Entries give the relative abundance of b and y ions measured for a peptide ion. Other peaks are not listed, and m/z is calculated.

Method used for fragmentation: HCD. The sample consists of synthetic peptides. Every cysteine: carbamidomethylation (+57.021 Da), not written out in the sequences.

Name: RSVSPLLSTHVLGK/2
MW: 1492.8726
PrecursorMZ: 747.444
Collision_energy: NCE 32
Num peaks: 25
147.1128 11 y1
204.1343 14 y2
317.2183 33 y3
343.2088 3 b3
377.2345 5 b7 2+
416.2867 13 y4
430.2408 6 b4
471.2744 1 b9 2+
539.8038 100 b10 2+
553.3456 6 y5
589.3380 70 b11 2+
640.3777 8 b6
645.8801 32 b12 2+
654.3933 3 y6
674.3908 12 b13 2+
741.4254 4 y7
753.4617 12 b7
840.4938 9 b8
854.5094 2 y8
941.5414 42 b9
1064.6462 2 y10
1078.6003 22 b10
1177.6688 13 b11
1290.7528 2 b12
1337.7787 1 y13

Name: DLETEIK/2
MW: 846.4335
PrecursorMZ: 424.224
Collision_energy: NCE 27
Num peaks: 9
147.1128 11 y1
229.1183 24 b2
260.1969 23 y2
358.1609 2 b3
366.7105 3 y6 2+
389.2395 5 y3
490.2871 34 y4
619.3297 100 y5
732.4138 2 y6

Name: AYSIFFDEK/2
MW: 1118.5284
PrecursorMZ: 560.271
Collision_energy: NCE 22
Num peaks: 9
235.1077 37 b2
322.1397 17 b3
435.2238 4 b4
524.7529 8 y8 2+
538.2507 11 y4
685.3192 44 y5
798.4033 20 y6
885.4352 100 y7
1048.4985 4 y8

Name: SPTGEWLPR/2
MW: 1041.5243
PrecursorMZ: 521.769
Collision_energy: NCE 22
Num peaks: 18
175.1190 5 y1
185.0921 48 b2
272.1717 60 y2
286.1397 17 b3
343.1612 8 b4
350.6925 2 y5 2+
379.2032 1 y6 2+
385.2558 26 y3
429.7271 47 y7 2+
472.2038 30 b5
478.2534 100 y8 2+
571.3351 60 y4
658.2831 10 b6
700.3777 22 y5
757.3992 66 y6
771.3672 21 b7
858.4468 67 y7
868.4199 3 b8

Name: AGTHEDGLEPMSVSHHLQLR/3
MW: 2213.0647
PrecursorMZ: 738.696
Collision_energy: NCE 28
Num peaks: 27
175.1190 36 y1
288.2030 9 y2
333.7059 9 y5 2+
367.1725 45 b4
402.2354 9 y6 2+
416.2616 14 y3
445.7514 41 y7 2+
495.2856 9 y8 2+
496.2150 45 b5
504.2251 23 b10 2+
529.3456 55 y4
538.8016 23 y9 2+
611.2420 23 b6
652.8483 77 y11 2+
666.4045 77 y5
668.2634 9 b7
717.3695 27 y12 2+
781.3475 23 b8
802.4223 45 y14 2+
843.3705 9 b16 2+
859.9358 55 y15 2+
890.4955 68 y7
910.3901 100 b9
924.4571 32 y16 2+
989.5639 9 y8
1076.5959 32 y9
1304.6892 9 y11

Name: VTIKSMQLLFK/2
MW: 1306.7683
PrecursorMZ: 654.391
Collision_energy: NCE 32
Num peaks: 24
147.1128 33 y1
201.1234 36 b2
294.1812 63 y2
314.2074 2 b3
394.7204 7 b7 2+
407.2653 18 y3
442.3024 4 b4
451.2624 4 b8 2+
497.7914 48 y8 2+
520.3494 12 y4
529.3344 5 b5
554.3334 21 y9 2+
604.8572 32 y10 2+
648.4079 9 y5
660.3749 3 b6
779.4484 18 y6
788.4335 16 b7
866.4804 100 y7
901.5176 22 b8
994.5754 67 y8
1014.6016 13 b9
1107.6594 21 y9
1161.6700 3 b10
1208.7072 4 y10

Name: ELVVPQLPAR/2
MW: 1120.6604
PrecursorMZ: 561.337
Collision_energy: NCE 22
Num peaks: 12
243.1339 14 b2
341.2057 27 y6 2+
342.2024 29 b3
343.2088 6 y3
390.7400 7 y7 2+
440.2742 2 y8 2+
441.2708 16 b4
456.2929 1 y4
584.3515 1 y5
681.4042 100 y6
780.4727 18 y7
879.5411 13 y8

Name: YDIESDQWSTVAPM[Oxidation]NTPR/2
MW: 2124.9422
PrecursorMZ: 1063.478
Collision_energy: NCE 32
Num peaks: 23
175.1190 5 y1
272.1717 19 y2
279.0975 25 b2
373.2194 6 y3
392.1816 14 b3
487.2623 6 y4
521.2242 14 b4
608.2562 5 b5
723.2832 8 b6
731.3505 100 y6
802.3876 92 y7
851.3417 11 b7
901.4560 21 y8
1002.5037 25 y9
1037.4210 11 b8
1089.5358 58 y10
1124.4531 2 b9
1275.6150 31 y11
1324.5692 2 b11
1403.6736 7 y12
1518.7006 7 y13
1605.7325 10 y14
1734.7751 2 y15

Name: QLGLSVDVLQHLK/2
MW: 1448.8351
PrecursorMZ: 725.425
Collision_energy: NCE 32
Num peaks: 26
147.1128 11 y1
242.1499 46 b2
260.1969 19 y2
299.1714 35 b3
397.2558 45 y3
412.2554 7 b4
426.7505 2 y7 2+
476.2847 3 y8 2+
499.2875 3 b5
519.8007 11 y9 2+
525.3143 23 y4
576.3428 2 y10 2+
595.8300 2 b11 2+
604.8535 9 y11 2+
638.3984 31 y5
652.3721 3 b12 2+
661.3956 5 y12 2+
713.3828 2 b7
737.4669 32 y6
812.4512 2 b8
852.4938 77 y7
951.5622 42 y8
1038.5942 100 y9
1151.6783 11 y10
1208.6997 82 y11
1321.7838 3 y12

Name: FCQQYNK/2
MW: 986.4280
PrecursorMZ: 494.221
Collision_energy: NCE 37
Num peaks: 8
147.1128 100 y1
261.1557 72 y2
308.1064 48 b2
424.2191 64 y3
436.1649 20 b3
552.2776 23 y4
680.3362 28 y5
840.3669 40 y6

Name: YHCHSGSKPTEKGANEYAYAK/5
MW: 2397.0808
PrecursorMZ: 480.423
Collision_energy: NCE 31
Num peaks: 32
147.1128 37 y1
218.1499 63 y2
277.1064 3 b7 3+
299.6132 14 b4 2+
301.1295 49 b2
308.1605 7 y5 2+
343.1292 7 b5 2+
381.2133 48 y3
452.2504 100 y4
461.1602 8 b3
465.2218 4 y8 2+
479.2034 18 b8 2+
481.2368 18 y13 3+
490.5579 6 b13 3+
514.2369 25 b14 3+
552.2512 5 b15 3+
557.7800 4 y10 2+
595.2654 18 b16 3+
598.2191 7 b4
600.9636 8 y17 3+
615.3137 41 y5
642.7750 8 b11 2+
649.6199 3 b17 3+
672.8251 4 y12 2+
706.8224 4 b12 2+
721.3515 11 y13 2+
744.3563 10 y6
770.8517 12 b14 2+
827.8732 5 b15 2+
829.3046 5 b7
957.3995 6 b8
986.4578 3 y9

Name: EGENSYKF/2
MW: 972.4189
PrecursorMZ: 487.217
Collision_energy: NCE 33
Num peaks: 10
166.0863 97 y1
187.0713 18 b2
294.1812 100 y2
316.1139 2 b3
457.2445 20 y3
544.2766 31 y4
658.3195 24 y5
787.3621 6 y6
808.3472 2 b7
844.3835 13 y7